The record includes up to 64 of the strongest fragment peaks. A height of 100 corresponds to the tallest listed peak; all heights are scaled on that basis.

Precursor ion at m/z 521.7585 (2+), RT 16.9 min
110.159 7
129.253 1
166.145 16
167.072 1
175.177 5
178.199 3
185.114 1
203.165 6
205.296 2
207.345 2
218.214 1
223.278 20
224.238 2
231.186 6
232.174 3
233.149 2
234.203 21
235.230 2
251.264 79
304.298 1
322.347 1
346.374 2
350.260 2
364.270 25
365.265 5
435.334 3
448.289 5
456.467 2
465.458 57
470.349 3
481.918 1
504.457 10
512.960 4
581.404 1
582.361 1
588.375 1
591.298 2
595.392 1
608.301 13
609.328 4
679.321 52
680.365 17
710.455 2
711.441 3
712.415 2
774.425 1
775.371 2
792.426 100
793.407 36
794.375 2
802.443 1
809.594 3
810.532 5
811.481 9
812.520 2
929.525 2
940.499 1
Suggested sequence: LHLAC[Carbamidomethyl]GSER
ID confidence: 0.60
Other candidates: other (confidence 0.40)
Fragment ions: none

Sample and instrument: Sample details: run type: standard. These are HCD spectra. The sample consists of synthetic peptides.